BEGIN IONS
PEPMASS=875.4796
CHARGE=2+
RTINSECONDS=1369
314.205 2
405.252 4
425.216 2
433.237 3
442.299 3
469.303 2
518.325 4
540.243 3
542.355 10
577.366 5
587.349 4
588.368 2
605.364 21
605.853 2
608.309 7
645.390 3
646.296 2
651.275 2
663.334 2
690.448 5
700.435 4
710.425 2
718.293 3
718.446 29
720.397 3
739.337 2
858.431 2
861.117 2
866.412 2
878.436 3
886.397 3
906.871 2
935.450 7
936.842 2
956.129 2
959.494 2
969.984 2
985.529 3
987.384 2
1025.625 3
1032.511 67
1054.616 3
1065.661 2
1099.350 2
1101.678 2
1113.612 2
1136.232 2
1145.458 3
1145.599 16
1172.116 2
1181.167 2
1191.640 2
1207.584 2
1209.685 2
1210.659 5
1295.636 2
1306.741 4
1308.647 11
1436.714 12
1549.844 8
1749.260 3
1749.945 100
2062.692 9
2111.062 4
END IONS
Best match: TVIKYLPGPLQDMFK 50% or TVLKYLPGPLQDMFK 50%
Observed mass: 1748.945 Da
Peak assignments (top candidate): 314.205 = b3, 425.216 = y3, 442.299 = b4, 540.243 = y4, 577.366 = a5, 587.349 = b5-H2O, 605.364 = b5, 605.853 = b11++, 651.275 = y5-NH3, 690.448 = a6, 700.435 = b6-H2O, 718.446 = b6, 720.397 = b13-NH3++, 878.436 = y7, 935.450 = y8, 1032.511 = y9, 1145.599 = y10, 1308.647 = y11, 1549.844 = y13, 1749.945 = precursor

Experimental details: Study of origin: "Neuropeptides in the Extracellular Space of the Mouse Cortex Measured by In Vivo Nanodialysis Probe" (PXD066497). Source organism: Mus musculus. Neuropeptides in the extracellular space of mouse primary somatosensory cortex were sampled in vivo with a membrane-free silicon nanodialysis probe and analysed by LC-MS (DDA-PASEF discovery, PRM-PASEF targeted). Somatosensory cortex tissue extracts were analysed by DDA to build a spectral library and to compare peptides with local mRNA expression. Protease: none. Instrument used: timsTOF Pro.